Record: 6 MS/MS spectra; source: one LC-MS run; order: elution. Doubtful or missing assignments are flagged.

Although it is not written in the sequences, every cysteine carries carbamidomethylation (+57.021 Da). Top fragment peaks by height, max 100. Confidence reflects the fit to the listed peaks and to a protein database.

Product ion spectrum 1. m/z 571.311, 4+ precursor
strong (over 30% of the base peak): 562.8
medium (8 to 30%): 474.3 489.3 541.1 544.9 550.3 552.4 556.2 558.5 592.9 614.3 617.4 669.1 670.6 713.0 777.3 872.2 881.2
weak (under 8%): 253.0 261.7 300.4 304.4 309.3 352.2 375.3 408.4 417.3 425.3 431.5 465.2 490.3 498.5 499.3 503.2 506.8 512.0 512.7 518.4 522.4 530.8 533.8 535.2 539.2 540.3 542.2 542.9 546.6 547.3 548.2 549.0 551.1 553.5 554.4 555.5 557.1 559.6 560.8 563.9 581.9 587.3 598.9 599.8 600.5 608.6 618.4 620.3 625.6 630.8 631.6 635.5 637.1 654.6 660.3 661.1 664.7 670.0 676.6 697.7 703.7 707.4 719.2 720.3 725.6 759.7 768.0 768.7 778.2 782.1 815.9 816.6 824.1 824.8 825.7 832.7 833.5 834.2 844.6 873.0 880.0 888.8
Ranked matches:
#1 KKPAPPTLLPHEENIQNAER 0.99
PTMs: none | Explained intensity: 18% | Backbone bonds with an ion: 7 of 19 | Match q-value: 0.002 | From protein: RNA polymerase II transcriptional coactivator SUB1 (SUB1, P54000) | Measured neutral mass: 2281.215 Da
Ion assignments: y4 = 489.3, y5 = 617.4, b14++ = 777.3, y11++ = 669.1, y15-H2O++ = 872.2, y15++ = 881.2, b15+++ = 556.2, y4 isotope = 490.3, y3 = 375.3, y5 isotope = 618.4, b4 = 425.3

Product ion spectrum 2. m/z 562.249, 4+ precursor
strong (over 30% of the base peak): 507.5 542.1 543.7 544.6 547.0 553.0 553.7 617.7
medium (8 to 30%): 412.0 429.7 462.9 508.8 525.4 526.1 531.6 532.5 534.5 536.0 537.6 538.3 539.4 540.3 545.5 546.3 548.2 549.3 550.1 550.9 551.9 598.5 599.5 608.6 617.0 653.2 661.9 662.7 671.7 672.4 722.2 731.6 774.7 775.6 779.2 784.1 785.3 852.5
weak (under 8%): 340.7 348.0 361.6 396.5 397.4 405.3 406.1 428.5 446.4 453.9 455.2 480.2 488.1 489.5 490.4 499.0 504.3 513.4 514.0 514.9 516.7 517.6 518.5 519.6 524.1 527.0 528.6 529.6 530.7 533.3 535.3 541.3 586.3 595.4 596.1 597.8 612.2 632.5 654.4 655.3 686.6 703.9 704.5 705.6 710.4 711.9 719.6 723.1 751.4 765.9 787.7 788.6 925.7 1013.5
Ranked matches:
#1 GGGHHSFEDAHTPMLQM[Oxidation]YSK 0.99
PTMs: oxidation on M17 | Explained intensity: 23% | Backbone bonds with an ion: 6 of 19 | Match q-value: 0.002 | From protein: Fatty acid synthase subunit beta (FAS1, P07149) | Measured neutral mass: 2244.967 Da
Ion assignments: y4 = 544.6, b12++ or b17+++ = 617.7, y8++ = 507.5, b9++ = 462.9, b14++ = 731.6, y5 = 672.4, y11++ = 661.9, y6 = 785.3, y13++ = 784.1, y4 isotope = 545.5, y8 = 1013.5

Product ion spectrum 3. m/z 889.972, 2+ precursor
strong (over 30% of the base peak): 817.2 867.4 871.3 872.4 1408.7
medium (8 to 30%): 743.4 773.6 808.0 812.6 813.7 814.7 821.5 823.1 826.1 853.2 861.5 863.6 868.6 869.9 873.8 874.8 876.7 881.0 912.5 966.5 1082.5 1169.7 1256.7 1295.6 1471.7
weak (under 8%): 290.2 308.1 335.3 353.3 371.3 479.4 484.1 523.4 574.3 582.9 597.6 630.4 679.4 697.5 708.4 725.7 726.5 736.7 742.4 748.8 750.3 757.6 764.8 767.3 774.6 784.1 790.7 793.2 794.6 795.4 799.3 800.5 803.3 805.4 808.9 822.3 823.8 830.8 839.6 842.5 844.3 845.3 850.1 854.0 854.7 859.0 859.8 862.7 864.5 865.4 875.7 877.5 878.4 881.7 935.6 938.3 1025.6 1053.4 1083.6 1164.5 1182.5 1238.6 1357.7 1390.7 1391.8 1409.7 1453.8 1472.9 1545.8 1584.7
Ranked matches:
#1 HGINTSSGIVSELIHSK 0.99
PTMs: none | Explained intensity: 38% | Backbone bonds with an ion: 15 of 16 | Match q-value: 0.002 | From protein: NADPH-dependent aldehyde reductase ARI1 (ARI1, P53111) | Measured neutral mass: 1777.929 Da
Ion assignments: b14 = 1408.7, b9 = 867.4, b16++ = 817.2, precursor-H2O++ = 881.0, b15++ = 773.6, y14 = 1471.7, b10 = 966.5, b13 = 1295.6, y8 = 912.5, y12 = 1256.7, y11 = 1169.7, y16-H2O++ = 812.6, y16++ = 821.5, y10 = 1082.5, b12 = 1182.5, y13 = 1357.7, b14-H2O = 1390.7, b3-H2O = 290.2, y14 isotope = 1472.9, y12-H2O = 1238.6, b12-H2O = 1164.5, b5 = 523.4, y14-H2O = 1453.8, y7-H2O = 795.4, b15 = 1545.8, b11 = 1053.4, b14 isotope = 1409.7, b3 = 308.1, y6-H2O = 708.4, y10 isotope = 1083.6, y9 = 1025.6

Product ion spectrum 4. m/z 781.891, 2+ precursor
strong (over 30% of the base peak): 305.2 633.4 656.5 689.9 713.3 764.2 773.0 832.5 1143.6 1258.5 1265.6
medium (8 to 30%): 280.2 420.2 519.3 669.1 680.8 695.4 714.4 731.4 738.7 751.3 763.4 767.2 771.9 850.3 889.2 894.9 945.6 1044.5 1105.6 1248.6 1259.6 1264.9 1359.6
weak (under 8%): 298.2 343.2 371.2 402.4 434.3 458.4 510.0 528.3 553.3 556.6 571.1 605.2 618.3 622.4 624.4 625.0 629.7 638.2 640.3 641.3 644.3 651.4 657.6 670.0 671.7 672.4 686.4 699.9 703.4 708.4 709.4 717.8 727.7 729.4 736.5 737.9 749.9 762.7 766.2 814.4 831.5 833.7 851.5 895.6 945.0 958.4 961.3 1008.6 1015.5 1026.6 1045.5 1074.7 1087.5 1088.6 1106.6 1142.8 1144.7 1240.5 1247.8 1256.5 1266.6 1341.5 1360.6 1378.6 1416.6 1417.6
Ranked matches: unknown
Measured neutral mass: 1561.767 Da

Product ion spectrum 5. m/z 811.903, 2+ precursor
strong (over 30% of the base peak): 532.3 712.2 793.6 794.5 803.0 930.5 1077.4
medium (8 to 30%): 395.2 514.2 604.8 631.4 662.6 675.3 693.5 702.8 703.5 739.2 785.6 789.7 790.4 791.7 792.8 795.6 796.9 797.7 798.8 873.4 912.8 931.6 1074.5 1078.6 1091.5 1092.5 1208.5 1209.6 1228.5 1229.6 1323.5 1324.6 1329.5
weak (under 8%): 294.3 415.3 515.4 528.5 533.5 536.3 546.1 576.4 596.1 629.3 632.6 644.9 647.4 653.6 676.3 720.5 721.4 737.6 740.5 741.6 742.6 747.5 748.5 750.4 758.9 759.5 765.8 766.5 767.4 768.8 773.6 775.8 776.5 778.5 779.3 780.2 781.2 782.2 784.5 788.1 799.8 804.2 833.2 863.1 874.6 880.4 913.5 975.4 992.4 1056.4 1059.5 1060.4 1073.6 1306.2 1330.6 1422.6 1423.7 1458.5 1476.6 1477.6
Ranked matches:
#1 TVVDMFGNQVHTFK 0.99
PTMs: none | Explained intensity: 58% | Backbone bonds with an ion: 12 of 13 | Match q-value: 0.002 | From protein: DNA polymerase eta (RAD30, Q04049) | Measured neutral mass: 1621.791 Da
Ion assignments: precursor-H2O++ = 803.0, y8 = 930.5, y12++ = 712.2, y9 = 1077.4, y4 = 532.3, b11 = 1228.5, y8 isotope = 931.6, y9 isotope = 1078.6, y11++ = 662.6, y10 = 1208.5, b11 isotope = 1229.6, y3 = 395.2, y7 = 873.4, y5 = 631.4, y4-H2O = 514.2, y11 = 1323.5, b12 = 1329.5, y10++ = 604.8, b10 = 1091.5, y11 isotope = 1324.6, y10 isotope = 1209.6, b10-NH3 = 1074.5, b6-H2O = 675.3, b6 = 693.5, y6 = 759.5, b13 = 1476.6, y8-NH3 = 913.5, b4 = 415.3, b12 isotope = 1330.6, b9 = 992.4, b13 isotope = 1477.6, b10-H2O = 1073.6, y7 isotope = 874.6, b5 = 546.1, y4 isotope = 533.5, y5 isotope = 632.6, b9-NH3 = 975.4, y12 isotope = 1423.7, y2 = 294.3, y12 = 1422.6, y4-H2O isotope = 515.4, b6-H2O isotope = 676.3, b7 = 750.4, y9-H2O = 1059.5

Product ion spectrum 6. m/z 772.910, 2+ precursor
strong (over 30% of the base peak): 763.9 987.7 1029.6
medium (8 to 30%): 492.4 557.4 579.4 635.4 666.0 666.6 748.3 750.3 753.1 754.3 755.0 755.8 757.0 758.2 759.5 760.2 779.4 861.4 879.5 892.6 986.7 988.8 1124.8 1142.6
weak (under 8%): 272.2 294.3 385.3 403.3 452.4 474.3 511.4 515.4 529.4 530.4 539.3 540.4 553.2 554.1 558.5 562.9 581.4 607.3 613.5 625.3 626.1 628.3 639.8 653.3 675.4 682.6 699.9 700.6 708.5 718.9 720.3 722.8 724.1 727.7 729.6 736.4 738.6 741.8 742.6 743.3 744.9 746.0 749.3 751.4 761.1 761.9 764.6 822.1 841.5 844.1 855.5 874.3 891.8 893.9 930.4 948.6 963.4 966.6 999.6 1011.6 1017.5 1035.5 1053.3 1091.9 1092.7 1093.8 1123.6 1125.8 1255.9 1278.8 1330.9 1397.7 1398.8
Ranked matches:
#1 ECLLHLLSSPTFK 0.99
PTMs: only the fixed ones | Explained intensity: 36% | Backbone bonds with an ion: 8 of 12 | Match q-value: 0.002 | From protein: Nucleolar pre-ribosomal-associated protein 2 (URB2, P47108) | Measured neutral mass: 1543.805 Da
Ion assignments: precursor-H2O++ = 763.9, y9 = 1029.6, y8 = 892.6, b6-H2O = 748.3, b7 = 879.5, y5 = 579.4, y4 = 492.4, b5-H2O = 635.4, y7 = 779.4, y10 = 1142.6, b5 = 653.3, b9-H2O = 1035.5, y9++ = 515.4, b8 = 966.6, b8-H2O = 948.6, b6-H2O isotope = 749.3, b3-H2O = 385.3, y4-H2O = 474.3, b3 = 403.3, y9-H2O = 1011.6, a5 = 625.3, y2 = 294.3

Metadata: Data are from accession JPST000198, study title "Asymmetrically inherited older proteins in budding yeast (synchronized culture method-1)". The sample comes from Saccharomyces cerevisiae. Experimental condition: material: mother cells; treatment: alpha-factor synchronization; time: one cell cycle after G1 release; fraction: fraction 15. Digestion protease: trypsin. Source instrument: LTQ Orbitrap. Fragment masses are of low resolution, good to about 0.5 m/z.